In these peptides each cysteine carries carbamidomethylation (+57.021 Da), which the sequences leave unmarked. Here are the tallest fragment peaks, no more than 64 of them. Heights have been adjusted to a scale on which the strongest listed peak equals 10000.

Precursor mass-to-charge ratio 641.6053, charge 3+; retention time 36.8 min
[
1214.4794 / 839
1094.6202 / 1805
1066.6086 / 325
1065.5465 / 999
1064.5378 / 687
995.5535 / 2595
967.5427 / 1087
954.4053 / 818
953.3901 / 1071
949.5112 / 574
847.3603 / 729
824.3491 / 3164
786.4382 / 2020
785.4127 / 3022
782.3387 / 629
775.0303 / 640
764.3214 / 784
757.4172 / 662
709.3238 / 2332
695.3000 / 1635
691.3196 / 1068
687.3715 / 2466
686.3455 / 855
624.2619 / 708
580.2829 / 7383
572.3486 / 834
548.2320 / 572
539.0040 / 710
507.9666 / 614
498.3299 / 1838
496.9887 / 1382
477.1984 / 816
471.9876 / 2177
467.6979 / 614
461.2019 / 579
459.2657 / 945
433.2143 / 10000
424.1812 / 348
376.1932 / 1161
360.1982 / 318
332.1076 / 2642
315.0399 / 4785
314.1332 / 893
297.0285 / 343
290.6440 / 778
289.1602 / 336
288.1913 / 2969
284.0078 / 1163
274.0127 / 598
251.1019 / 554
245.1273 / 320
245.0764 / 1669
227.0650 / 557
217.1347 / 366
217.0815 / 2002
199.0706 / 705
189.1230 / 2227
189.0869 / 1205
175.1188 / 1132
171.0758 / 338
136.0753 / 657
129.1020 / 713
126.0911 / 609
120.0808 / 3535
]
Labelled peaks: 120.0808: F immonium, 136.0753: Y immonium, 171.0758: ST-H2O internal, 175.1188: y1+, 189.0869: ST internal, 199.0706: TD-H2O internal, 217.0815: TD internal, 217.1347: a2+, 227.0650: ED-H2O internal, 245.0764: ED internal, 245.1273: b2+, 289.1602: y2+, 290.6440: y5++, 314.1332: PTD internal, 332.1076: SED internal, 376.1932: y3+, 433.2143: y4+, 461.2019: b4+, 477.1984: y8++, 548.2320: PTDYA internal, 580.2829: y5+, 624.2619: b5+, 691.3196: y6-H2O+, 695.3000: b6+, 709.3238: y6+, 764.3214: b7-H2O+, 782.3387: b7+, 824.3491: y7+, 953.3901: y8+, 1214.4794: b11+
Putative peptide: FPTDYASTSEDEFGSNR [firm]
PTMs: none
Molecular formula: C82H115N21O33
Error: -1.3 ppm
Cleavages seen: 13 of 16
Protein: Centrosomal protein of 170 kDa (CEP170, Q5SW79)
Position in protein: 1233-1249
Measured neutral mass: 1921.794 Da
Order not fixed by the main ion series: F1-P2, T3-D4, T8-S9

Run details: The origin of the sample is Homo sapiens. Digestion enzyme: trypsin. For these spectra the fragmentation method was HCD.